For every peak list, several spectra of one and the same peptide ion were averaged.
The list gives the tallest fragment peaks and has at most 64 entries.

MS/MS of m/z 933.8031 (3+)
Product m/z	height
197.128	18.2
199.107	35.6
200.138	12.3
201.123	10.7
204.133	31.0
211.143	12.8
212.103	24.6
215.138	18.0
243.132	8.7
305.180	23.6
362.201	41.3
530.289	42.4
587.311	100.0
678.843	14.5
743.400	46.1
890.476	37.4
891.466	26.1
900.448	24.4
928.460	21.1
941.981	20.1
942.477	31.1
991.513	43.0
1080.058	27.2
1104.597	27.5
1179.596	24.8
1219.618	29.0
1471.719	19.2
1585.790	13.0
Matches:
1) TPN(deam)QAQYIANILDHDITFGVGPAGTGK: 0.95
Formula: C124H191N33O41 | Explained intensity: 84% | Backbone bonds with an ion: 16 of 26 | From protein: PhoH-like protein (ybeZ, P0A9K3) | Residues: 122-148 | Organism: Escherichia coli | Order taken from the database: T1-P2, N3-Q4, A5-Q6, Y7-I8, A9-L12, G19-V20, P22-A23, G26-K27
Assigned peaks: y(2) (204.133), y(3) (305.180), y(4) (362.201), y(6) (530.289), y(7) (587.311), y(9) (743.400), y(10) (890.476), y(11) (991.513), y(12) (1104.597), y(13) (1219.618), y(14)²⁺ (678.843), y(15) (1471.719), y(19)²⁺ (941.981), y(21)²⁺ (1080.058), y(23)²⁺ (1179.596), b(2) (199.107), int(IT-H2O) (197.128), int(IT) (215.138), y(10)+i (891.466), y(19)²⁺+i (942.477)

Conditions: In terms of species, the sample is from Escherichia coli. Fragmentation method: HCD.